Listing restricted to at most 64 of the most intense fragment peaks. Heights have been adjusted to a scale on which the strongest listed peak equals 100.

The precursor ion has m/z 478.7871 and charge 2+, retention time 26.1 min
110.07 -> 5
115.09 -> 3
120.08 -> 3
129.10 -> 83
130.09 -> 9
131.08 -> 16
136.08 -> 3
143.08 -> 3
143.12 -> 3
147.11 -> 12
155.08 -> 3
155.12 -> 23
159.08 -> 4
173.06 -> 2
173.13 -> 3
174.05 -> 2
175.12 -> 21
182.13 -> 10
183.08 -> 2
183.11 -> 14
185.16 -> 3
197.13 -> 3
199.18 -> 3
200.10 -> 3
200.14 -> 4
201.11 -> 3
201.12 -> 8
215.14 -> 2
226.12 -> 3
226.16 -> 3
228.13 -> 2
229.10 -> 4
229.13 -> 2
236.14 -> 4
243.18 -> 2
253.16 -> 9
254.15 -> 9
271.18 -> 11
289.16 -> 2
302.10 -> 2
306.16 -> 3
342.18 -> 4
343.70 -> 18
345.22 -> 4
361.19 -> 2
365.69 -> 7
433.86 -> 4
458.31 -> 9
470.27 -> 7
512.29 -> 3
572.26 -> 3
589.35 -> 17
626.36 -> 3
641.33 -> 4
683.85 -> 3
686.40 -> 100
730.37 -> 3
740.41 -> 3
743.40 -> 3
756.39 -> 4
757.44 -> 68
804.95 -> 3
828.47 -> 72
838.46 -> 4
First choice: KAAPMLVAR (prob. 99%)
Mods: none
Elemental formula: C42H77N13O10S
Error: -4.2 ppm
Bonds covered: 7 of 8
From protein: Ectoderm-neural cortex protein 1 (ENC1, O14682)
Protein positions: 370-378
Neutral mass: 955.560 Da
Stretches of unproven order: V7-A8
Labelled peaks: 175.12 y1 +R | 345.22 y3 +VA | 458.31 y4 +L | 589.35 y5 +M | 686.40 y6 +P | 343.70 y6²⁺ | 757.44 y7 +A | 828.47 y8 +A | 200.14 b2 +KA | 271.18 b3 +A | 229.13 y2-NH3 | 740.41 y7-NH3 | 182.13 b2-H2O | 183.11 b2-NH3 | 253.16 b3-H2O | 254.15 b3-NH3 | 243.18 a3 | 470.27 p-NH3²⁺ | 115.09 internal-AA-CO | 143.08 internal-AA | 201.11 internal-PM-CO | 229.10 internal-PM | 342.18 internal-PML | 512.29 internal-PMLVA

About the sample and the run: The sample was sourced from Homo sapiens. Fragmentation was done with HCD.